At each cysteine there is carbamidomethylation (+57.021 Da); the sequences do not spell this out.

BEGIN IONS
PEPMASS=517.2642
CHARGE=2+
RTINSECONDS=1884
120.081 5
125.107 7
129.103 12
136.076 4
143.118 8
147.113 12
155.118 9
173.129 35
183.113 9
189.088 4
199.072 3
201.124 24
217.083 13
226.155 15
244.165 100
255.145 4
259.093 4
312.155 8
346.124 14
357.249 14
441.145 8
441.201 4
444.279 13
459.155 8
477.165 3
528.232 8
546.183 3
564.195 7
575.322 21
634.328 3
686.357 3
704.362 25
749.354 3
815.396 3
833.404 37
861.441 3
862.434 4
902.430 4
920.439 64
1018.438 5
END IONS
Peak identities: 147.11 = y1 | 244.17 = y2 | 357.25 = y3 | 444.28 = y4 | 575.32 = y5 | 704.36 = y6 | 833.40 = y7 | 920.44 = y8 | 201.12 = b2 | 129.10 = y1-H2O | 226.16 = y2-H2O | 686.36 = y6-H2O | 815.40 = y7-H2O | 902.43 = y8-H2O | 183.11 = b2-H2O | 312.16 = b3-H2O | 441.20 = b4-H2O | 173.13 = a2 | 189.09 = int. SE-CO | 199.07 = int. SE-H2O | 217.08 = int. SE | 259.09 = int. EE | 346.12 = int. SEE | 477.17 = int. SEEM
Candidate: LSEEMSLPK
Match probability: 99%
Molecular formula: C44H76N10O16S
Monoisotopic mass: 1032.5161 Da
Bonds covered: 8 of 8
Species: Homo sapiens
Neutral mass: 1032.514 Da
Stretches of unproven order: none

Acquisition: This sample is of Homo sapiens origin. The experiment used HCD for fragmentation.